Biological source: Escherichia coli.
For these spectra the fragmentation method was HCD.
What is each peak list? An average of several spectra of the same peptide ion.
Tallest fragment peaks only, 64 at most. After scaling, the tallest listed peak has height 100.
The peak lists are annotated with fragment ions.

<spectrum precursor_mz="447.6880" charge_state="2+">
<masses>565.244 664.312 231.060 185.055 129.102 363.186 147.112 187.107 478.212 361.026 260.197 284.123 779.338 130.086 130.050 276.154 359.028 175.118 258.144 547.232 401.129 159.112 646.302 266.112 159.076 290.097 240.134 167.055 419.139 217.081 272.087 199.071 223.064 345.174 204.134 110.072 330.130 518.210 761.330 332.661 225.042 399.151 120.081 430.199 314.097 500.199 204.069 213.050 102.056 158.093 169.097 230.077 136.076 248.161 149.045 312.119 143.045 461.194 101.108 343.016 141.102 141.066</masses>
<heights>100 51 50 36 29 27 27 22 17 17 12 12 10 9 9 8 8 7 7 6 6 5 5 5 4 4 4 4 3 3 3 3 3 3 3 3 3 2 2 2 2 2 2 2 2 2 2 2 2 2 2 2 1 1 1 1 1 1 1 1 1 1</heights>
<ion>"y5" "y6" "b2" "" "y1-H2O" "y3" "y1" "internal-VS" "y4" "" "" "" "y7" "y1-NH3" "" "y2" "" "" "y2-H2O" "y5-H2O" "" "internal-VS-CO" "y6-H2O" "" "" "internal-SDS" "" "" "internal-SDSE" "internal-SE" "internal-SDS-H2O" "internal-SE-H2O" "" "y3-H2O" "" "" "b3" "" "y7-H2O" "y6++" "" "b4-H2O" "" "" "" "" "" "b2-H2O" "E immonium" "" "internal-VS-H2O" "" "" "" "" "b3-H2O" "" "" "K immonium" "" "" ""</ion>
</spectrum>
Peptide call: N[Deamidated]DVSDSEK
Est. probability: 99%
PTMs: deamidation on N1; Formula: C34H55N9O19; Cleavages seen: 7 of 7